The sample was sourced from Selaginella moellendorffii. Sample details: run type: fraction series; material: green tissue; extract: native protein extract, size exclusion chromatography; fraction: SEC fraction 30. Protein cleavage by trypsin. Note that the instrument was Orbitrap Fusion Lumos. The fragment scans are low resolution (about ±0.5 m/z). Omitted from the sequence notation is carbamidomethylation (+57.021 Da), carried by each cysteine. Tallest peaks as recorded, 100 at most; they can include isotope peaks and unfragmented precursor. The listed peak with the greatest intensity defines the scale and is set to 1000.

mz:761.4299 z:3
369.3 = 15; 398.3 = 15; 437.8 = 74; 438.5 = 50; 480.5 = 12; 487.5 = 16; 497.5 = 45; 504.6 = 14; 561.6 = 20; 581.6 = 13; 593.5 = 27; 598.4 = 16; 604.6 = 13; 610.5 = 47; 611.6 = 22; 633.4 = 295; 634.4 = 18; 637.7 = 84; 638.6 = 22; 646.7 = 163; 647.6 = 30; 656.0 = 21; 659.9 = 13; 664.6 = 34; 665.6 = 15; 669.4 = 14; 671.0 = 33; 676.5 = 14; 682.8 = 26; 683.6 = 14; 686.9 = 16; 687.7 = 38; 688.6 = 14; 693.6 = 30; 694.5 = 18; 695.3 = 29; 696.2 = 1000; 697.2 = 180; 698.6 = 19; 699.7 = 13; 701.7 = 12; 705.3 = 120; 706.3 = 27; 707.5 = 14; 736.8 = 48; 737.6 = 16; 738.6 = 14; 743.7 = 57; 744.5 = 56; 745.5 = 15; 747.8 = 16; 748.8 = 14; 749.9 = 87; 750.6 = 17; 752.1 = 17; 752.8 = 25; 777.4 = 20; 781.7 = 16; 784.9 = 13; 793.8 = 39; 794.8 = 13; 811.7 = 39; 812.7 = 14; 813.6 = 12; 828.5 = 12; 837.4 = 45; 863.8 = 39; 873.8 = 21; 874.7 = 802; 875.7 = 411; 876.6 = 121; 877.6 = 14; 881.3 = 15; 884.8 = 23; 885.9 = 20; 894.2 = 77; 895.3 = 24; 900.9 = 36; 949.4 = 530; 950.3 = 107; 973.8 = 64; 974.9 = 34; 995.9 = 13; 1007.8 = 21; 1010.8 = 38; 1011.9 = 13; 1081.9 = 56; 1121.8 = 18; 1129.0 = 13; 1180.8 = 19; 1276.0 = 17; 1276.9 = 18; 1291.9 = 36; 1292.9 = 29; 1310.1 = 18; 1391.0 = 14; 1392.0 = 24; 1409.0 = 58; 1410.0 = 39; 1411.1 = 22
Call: AIVNVISNPVNSTVPIAAEVFK (confidence 0.99)
PTMs: none; Precursor mass error: -0.1 ppm; Matched intensity: 50%; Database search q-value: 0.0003; Protein match: Malate dehydrogenase (MDH1-1, D8RHW2); Residues whose order the peaks leave open: A1-V5, S7-N8, P9-V10, S12-T13, P15-I16, A17-K22
Identified fragments: 664.6 -> y_6; 874.7 -> y_8; 973.8 -> y_9; 736.8 -> y_14++; 497.5 -> b_5; 610.5 -> b_6; 811.7 -> b_8; 1007.8 -> b_10; 561.6 -> b_11++; 1409.0 -> b_14; 705.3 -> b_14++; 1291.9 -> b_13-H2O; 646.7 -> b_13-H2O++; 696.2 -> b_14-H2O++; 611.6 -> b_6 M+1; 665.6 -> y_6 M+1; 812.7 -> b_8 M+1; 875.7 -> y_8 M+1; 974.9 -> y_9 M+1; 1292.9 -> b_13-H2O M+1; 1410.0 -> b_14 M+1